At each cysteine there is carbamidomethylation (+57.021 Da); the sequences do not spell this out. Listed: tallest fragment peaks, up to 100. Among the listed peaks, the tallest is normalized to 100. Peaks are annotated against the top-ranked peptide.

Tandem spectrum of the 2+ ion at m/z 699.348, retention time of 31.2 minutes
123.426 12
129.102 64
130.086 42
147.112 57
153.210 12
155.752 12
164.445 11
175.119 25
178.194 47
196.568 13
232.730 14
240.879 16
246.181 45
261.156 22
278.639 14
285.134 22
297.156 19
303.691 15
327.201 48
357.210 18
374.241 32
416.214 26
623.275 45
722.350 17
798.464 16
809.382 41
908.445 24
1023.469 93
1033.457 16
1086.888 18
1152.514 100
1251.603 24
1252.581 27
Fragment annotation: 129.102 -> y1-18; 130.086 -> y1-17; 147.112 -> y1; 246.181 -> y2; 357.210 -> y3-18; 623.275 -> b5; 722.350 -> b6; 809.382 -> b7; 908.445 -> b8; 1023.469 -> b9; 1152.514 -> b10
Best candidate: RYSTDVSVDEVK
Probability: 0.99
PTMs: none; Calculated mass: 1396.6834 Da; Matched intensity: 54%; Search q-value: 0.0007; Measured neutral mass: 1396.681 Da; Peptide ends: one end was not made by the enzyme

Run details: Organism of origin: Homo sapiens. Experimental condition: material: retinal pigment epithelium, organelle-enriched fraction; clinical group: early AMD (Minnesota Grading System stage 2). Enzyme: trypsin. Instrument of acquisition: Orbitrap Fusion Lumos.